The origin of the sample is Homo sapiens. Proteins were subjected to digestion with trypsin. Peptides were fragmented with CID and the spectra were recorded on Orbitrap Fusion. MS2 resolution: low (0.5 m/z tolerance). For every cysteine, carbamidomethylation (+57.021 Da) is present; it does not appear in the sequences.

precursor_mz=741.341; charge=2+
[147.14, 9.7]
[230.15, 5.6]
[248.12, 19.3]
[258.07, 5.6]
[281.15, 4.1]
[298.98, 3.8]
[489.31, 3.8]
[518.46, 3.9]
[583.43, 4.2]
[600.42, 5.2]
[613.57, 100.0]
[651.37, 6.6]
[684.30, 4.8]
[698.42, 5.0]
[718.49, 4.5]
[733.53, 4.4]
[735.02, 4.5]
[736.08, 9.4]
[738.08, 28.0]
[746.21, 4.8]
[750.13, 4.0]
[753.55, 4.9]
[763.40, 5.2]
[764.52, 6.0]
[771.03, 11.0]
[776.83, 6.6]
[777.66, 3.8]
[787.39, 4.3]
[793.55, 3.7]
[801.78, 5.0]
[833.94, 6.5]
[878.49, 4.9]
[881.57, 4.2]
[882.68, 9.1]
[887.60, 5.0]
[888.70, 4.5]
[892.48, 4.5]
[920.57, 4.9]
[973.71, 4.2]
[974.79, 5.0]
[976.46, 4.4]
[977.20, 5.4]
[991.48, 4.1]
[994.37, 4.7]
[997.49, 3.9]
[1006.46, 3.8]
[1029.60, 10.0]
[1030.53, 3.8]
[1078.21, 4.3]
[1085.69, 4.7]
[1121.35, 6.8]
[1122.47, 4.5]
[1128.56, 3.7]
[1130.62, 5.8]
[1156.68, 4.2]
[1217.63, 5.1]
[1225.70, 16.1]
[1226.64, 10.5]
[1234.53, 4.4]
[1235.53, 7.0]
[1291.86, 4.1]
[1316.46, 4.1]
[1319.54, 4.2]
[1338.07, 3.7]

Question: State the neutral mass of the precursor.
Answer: Applying (m/z − 1.00728) × 2 yields 1480.667 Da.

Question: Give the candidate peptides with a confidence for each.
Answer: DIENQYETQITQ (near certain, 99%)

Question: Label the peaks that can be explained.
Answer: y1 at 147.14, y2-H2O at 230.15, y2 at 248.12, y4 at 489.31, b5-NH3 at 583.43, b5 at 600.42, b6-NH3 at 746.21, b6 at 763.40, y7 at 882.68, b7 at 892.48, b8-NH3 at 976.46, b10-NH3 at 1217.63, b10 at 1234.53, y10-H2O at 1235.53

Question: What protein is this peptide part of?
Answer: Keratin, type I cytoskeletal 9 (KRT9, P35527), residues 340 to 351.